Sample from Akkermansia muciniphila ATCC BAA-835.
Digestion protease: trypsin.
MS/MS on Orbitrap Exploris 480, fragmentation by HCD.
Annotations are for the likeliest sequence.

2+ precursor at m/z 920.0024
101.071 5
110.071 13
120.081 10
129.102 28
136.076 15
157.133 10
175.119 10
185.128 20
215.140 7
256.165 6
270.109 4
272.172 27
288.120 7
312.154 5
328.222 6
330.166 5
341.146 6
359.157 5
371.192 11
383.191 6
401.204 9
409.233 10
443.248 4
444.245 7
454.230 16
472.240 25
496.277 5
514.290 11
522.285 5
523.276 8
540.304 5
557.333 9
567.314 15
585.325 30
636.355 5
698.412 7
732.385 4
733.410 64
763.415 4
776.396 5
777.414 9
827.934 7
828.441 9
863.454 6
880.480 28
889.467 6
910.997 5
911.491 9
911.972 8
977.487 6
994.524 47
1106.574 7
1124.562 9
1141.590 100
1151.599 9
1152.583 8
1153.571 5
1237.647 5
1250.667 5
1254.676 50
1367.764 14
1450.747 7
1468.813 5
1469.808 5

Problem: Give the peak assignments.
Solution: y1 175.12, y2 272.17, y3 409.23, y4 523.28, y5 636.36, y6 733.41, y7 880.48, y8 994.52, y9 1141.59, y10 1254.68, y11 1367.76, y12 1468.81, y14++ 827.93, y15++ 863.45, b2 185.13, b3 256.17, b4 371.19, b5 472.24, b6 585.33, b7 698.41, b10 1106.57, y8-NH3 977.49, y9-NH3 1124.56, y10-NH3 1237.65, b5-H2O 454.23, b6-H2O 567.31, a2 157.13, a5 444.25, a6 557.33, p-H2O++ 911.00, p-NH3++ 911.49, TL internal 215.14, ADT-H2O internal 270.11, ADT internal 288.12, DTL-H2O internal 312.15, TLI internal 328.22, DTL internal 330.17, AADT internal 359.16, ADTL internal 401.20, DTLI internal 443.25, imm(H) 110.07, imm(F) 120.08, y14++ M+1 828.44, y12 M+1 1469.81

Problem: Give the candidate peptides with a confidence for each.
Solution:
1. LAADTLIFNFPLNHPR 0.99

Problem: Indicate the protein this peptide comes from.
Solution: Uncharacterized protein (Amuc_0940, B2UQN7), residues 39 to 54.